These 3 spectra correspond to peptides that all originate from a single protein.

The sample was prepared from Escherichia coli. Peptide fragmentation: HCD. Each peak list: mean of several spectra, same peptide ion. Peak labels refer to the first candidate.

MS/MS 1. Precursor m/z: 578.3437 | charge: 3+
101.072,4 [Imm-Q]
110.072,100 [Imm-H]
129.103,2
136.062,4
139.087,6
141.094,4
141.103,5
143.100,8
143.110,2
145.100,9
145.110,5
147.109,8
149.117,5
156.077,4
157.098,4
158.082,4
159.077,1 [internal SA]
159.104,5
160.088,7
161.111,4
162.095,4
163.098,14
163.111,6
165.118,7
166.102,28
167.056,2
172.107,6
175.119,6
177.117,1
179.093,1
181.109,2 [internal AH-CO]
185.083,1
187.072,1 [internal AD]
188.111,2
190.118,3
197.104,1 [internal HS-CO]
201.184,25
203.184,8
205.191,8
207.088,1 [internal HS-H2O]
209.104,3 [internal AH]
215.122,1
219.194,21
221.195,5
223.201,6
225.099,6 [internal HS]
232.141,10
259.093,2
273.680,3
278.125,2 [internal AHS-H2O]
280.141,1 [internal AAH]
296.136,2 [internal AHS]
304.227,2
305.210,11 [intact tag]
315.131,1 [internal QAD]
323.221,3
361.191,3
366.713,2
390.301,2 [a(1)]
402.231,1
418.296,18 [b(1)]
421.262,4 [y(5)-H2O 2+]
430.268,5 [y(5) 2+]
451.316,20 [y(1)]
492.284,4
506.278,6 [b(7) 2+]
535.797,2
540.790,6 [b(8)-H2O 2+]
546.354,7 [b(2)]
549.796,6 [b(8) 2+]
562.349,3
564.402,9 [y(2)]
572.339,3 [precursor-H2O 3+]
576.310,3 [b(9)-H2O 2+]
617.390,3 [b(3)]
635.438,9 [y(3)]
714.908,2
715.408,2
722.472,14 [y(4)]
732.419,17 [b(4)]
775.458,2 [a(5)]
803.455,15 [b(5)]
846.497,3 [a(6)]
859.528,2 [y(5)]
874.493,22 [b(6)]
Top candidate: (itraq8)-LQADAAHSALK(itraq8)
ID confidence: 99%

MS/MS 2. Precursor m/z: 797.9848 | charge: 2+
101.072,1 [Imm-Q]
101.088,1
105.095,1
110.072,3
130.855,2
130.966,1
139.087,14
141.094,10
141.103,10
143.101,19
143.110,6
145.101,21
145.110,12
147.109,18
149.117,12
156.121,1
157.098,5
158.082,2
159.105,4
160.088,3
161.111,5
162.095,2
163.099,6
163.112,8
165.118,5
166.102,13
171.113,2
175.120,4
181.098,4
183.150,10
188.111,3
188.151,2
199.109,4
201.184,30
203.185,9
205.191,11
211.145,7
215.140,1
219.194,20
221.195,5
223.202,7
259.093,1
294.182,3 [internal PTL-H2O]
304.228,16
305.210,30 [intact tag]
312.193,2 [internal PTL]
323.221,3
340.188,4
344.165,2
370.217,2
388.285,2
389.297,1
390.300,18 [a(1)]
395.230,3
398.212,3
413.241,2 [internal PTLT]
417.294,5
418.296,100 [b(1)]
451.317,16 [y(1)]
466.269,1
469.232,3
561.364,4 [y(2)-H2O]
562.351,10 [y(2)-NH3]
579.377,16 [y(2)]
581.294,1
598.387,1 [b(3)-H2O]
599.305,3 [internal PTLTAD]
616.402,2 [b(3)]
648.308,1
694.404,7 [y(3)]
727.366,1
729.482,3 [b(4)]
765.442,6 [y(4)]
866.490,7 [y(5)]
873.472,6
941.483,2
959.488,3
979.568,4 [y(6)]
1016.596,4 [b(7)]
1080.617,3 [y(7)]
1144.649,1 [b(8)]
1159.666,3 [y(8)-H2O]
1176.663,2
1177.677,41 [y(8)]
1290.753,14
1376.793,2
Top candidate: (itraq8)-LPTLTADQK(itraq8)
ID confidence: 99%

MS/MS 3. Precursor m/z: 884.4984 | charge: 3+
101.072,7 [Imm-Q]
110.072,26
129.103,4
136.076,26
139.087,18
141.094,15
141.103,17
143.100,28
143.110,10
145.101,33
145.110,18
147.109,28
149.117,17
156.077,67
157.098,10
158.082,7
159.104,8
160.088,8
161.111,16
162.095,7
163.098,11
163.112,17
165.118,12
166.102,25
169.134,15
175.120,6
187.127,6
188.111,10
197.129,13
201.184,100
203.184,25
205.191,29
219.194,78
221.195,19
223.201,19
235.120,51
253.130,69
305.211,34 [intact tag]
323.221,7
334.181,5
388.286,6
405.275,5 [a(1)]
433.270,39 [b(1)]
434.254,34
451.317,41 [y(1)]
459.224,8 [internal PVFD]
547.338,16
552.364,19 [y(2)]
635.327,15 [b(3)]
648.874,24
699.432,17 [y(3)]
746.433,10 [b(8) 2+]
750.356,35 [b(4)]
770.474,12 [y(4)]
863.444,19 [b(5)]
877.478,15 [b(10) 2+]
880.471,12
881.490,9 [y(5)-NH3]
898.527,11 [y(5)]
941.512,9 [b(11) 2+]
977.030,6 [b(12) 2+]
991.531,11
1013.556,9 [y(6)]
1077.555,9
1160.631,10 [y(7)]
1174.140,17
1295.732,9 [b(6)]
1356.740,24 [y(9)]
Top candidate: (itraq8)-QSDDLK(itraq8)PVFDQAFTK(itraq8)
ID confidence: 99%

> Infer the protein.
Uncharacterized protein YiaF (yiaF, P0ADK0).

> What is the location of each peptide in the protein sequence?
LPTLTADQK (52-60), LQADAAHSALK (130-140), QSDDLKPVFDQAFTK (141-155).

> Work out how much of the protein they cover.
35 of 236 amino acid residues (15%).